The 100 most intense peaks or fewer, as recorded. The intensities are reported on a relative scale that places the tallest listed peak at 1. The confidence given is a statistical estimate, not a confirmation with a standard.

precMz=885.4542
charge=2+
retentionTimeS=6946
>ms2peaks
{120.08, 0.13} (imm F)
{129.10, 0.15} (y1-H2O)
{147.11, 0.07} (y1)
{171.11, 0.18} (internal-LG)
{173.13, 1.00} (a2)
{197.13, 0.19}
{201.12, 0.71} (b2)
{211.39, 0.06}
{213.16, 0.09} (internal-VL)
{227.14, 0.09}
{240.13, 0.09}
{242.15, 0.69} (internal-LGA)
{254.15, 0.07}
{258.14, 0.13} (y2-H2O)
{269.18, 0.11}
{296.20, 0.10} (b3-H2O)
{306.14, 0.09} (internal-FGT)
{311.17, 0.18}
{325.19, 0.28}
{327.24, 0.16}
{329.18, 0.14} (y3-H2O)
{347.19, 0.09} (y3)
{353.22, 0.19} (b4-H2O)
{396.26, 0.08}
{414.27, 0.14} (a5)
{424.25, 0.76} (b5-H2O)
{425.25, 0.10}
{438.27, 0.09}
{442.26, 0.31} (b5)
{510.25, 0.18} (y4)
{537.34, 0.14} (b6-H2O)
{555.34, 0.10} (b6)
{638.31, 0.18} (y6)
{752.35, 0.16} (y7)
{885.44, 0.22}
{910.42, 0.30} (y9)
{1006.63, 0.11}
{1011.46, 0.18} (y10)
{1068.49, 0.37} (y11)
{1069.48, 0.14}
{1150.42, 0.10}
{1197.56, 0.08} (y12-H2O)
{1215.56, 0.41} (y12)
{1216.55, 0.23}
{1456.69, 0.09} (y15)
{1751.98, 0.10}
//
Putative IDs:
1. TVLGAIFGTGTNGAYAEK | near certain, 99%
Calculated monoisotopic mass: 1768.8996 Da; Precursor error: -3.2 ppm; Matched intensity: 75%; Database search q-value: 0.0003; From protein: Phosphotransferase (DASC09_012070, A0AAV5QGH3); Neutral mass: 1768.894 Da; Stretches of unproven order: T1-V2, G4-A5, G10-T11, G13-A14, A16-E17

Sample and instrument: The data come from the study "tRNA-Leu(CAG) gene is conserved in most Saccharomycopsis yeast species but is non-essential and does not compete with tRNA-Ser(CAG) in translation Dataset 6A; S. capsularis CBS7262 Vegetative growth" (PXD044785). organism=Saccharomycopsis capsularis. Sample details: strain: CBS7262; material: cells; time: vegetative growth, 3 days; medium: YPD agar. The peptides come from proteins digested with trypsin. The spectra come from Q Exactive, and fragmentation was by HCD.